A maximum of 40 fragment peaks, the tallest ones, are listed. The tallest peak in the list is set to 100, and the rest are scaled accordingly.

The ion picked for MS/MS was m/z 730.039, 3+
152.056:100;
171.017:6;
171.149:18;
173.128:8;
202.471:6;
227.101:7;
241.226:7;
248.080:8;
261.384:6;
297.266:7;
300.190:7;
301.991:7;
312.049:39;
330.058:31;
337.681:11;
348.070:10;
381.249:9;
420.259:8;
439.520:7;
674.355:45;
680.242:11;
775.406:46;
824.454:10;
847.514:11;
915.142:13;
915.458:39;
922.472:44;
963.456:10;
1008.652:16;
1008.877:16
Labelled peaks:
674.355: y6
337.681: y6^2+
775.406: y7 +T
922.472: y8 +F
300.190: b3 +VVT
381.249: b4-H2O
171.149: a2
Hits:
1) VVTVQGAFTESFFTPEVAMK [0.60]
2) another sequence or form [0.40]

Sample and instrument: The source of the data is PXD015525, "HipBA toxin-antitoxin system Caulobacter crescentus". The sample was obtained from Caulobacter vibrioides NA1000. Cells lysed by pressure disruption, TCA/acetone protein precipitation, Lys-C/trypsin digestion, SCX fractionation, Fe-IMAC phosphopeptide enrichment; nano-LC C18 reversed phase, Q Exactive data-dependent MS/MS, positive mode. Experimental condition: strain: NA1000; material: cells; genotype: wild type; time: exponential phase; medium: PYE; extract: SCX fraction, IMAC phosphopeptide enrichment. Digestion was done with trypsin. Measured on Q Exactive (HCD).